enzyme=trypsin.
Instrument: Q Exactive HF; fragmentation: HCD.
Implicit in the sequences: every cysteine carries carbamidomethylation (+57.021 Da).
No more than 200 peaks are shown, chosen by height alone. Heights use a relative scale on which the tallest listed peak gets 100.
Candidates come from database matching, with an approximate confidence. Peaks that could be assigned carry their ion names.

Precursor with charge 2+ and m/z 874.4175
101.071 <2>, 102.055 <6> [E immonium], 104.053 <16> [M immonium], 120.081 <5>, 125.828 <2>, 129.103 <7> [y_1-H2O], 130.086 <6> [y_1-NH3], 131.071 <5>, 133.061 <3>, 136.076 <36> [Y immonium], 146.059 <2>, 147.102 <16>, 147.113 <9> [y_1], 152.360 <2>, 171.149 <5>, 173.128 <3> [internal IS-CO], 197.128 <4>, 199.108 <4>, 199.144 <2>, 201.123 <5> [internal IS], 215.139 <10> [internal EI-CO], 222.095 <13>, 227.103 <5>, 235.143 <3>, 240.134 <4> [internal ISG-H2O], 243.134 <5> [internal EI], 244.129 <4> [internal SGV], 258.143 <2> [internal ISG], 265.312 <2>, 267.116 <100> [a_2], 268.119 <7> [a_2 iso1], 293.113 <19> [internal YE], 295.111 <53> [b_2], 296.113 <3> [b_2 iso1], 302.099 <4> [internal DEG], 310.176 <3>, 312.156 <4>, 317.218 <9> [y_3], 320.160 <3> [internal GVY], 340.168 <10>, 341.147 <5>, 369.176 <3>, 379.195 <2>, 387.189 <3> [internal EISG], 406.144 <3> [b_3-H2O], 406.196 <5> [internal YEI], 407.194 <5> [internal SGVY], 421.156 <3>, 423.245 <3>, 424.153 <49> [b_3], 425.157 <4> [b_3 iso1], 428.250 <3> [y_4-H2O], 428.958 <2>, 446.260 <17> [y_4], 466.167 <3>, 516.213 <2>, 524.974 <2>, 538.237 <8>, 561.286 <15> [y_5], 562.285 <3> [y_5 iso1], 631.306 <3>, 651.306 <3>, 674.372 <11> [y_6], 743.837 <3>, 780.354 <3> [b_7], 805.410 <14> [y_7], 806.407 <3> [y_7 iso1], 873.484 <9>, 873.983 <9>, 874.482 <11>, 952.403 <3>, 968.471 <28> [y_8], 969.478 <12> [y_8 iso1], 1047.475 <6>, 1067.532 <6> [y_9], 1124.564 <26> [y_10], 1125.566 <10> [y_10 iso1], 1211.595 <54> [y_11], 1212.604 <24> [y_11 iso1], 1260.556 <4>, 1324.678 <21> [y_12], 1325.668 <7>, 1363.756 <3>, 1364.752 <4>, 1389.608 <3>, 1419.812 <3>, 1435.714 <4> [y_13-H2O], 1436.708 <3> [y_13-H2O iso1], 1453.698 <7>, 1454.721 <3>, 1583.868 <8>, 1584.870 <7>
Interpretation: MYEISGVYMLDEGLK
How sure: almost certain
Elemental formula: C78H122N16O25S2
Precursor mass error: -0.2 ppm
Measured neutral mass: 1746.820 Da